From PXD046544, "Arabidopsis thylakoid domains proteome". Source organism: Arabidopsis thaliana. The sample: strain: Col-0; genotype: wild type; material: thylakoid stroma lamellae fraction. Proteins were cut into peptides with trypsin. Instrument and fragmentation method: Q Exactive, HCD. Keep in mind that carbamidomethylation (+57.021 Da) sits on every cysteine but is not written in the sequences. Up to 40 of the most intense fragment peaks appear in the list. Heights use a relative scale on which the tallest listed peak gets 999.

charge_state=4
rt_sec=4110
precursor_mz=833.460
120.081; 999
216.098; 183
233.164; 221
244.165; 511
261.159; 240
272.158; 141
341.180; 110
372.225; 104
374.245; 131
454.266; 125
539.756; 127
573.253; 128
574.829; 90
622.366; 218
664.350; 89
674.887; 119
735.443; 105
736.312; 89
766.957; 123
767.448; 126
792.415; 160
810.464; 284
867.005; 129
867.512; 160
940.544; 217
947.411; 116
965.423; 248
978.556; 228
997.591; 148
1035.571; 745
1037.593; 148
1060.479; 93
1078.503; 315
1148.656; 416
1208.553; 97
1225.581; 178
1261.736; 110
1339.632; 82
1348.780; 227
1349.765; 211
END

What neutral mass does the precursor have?
3329.811 Da, obtained as 4 × (m/z − 1.00728).

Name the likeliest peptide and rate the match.
1. TNEDLYTGALFLLFLSALSLIGGWLHLQPK (99%)

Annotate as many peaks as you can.
F immonium: 120.081
b2: 216.098
int LF-CO: 233.164
y2: 244.165
int LF: 261.159
int LSA: 272.158
y3: 372.225
int LFL: 374.245
b5: 573.253
y10 2+: 574.829
y5: 622.366
y12 2+: 674.887
y6: 735.443
b6: 736.312
y14 2+: 766.957
y15 2+: 810.464
y16 2+: 867.005
y16 2+ 13C: 867.512
y17 2+: 940.544
b9-H2O: 947.411
b9: 965.423
y8: 978.556
y9: 1035.571
b10-H2O: 1060.479
b10: 1078.503
y10: 1148.656
b11-NH3: 1208.553
b11: 1225.581
y11: 1261.736
y12: 1348.780

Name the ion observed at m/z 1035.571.
The ion at m/z 1035.571 is y9, corresponding to the last 9 residues (GGWLHLQPK), charge 1+.